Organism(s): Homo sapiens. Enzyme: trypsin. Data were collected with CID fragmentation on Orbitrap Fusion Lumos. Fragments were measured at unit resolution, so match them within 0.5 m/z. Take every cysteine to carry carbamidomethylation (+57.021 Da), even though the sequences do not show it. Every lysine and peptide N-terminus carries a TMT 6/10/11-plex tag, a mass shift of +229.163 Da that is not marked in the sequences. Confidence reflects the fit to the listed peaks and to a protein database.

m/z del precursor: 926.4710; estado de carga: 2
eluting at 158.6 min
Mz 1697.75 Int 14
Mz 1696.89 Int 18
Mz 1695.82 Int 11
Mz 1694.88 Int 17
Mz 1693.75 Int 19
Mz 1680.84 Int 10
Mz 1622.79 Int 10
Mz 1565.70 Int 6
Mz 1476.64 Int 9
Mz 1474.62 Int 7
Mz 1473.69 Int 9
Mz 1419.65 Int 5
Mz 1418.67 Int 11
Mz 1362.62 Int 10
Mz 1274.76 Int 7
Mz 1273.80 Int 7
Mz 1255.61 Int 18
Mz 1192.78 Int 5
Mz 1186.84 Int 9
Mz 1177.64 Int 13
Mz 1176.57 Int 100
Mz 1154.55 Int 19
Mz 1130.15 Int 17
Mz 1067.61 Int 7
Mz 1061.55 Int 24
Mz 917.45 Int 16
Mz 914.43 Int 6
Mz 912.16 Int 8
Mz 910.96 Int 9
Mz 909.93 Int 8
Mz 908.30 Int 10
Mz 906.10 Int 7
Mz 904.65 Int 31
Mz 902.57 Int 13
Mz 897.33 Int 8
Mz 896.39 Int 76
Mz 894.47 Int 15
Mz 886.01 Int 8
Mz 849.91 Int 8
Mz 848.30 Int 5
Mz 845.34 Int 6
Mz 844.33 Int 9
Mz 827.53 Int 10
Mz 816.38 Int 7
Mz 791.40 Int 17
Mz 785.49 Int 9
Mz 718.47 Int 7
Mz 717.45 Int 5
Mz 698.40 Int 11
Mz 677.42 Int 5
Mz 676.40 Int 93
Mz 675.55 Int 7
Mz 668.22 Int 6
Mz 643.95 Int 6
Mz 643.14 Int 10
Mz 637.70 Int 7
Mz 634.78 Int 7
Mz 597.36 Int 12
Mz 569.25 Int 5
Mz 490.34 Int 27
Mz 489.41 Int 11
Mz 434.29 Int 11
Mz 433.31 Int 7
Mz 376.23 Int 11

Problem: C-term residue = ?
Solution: Lysine, written K.

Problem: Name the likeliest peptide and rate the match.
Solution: GFYTSFEDWGGK (very strong)

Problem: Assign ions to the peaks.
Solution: 376.23 y(1); 433.31 y(2); 490.34 y(3); 676.40 y(4); 791.40 y(5); 1067.61 y(7); 1154.55 y(8); 1255.61 y(9); 1418.67 y(10); 1565.70 y(11); 434.29 b(2); 597.36 b(3); 698.40 b(4); 785.49 b(5); 1061.55 b(7); 1176.57 b(8); 1362.62 b(9); 1419.65 b(10); 1476.64 b(11); 914.43 b(6)-H2O; 917.45 parent-H2O++; 677.42 y(4) 13C; 1177.64 b(8) 13C

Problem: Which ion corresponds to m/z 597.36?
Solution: Ion b(3) is the peak at m/z 597.36: the first 3 residues (GFY), charge 1+.

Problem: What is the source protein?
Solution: Beta/gamma crystallin domain-containing protein 1 (CRYBG1, Q9Y4K1), residues 1790 to 1801.

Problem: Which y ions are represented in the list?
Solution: y1, y2, y3, y4, y5, y7, y8, y9, y10 and y11.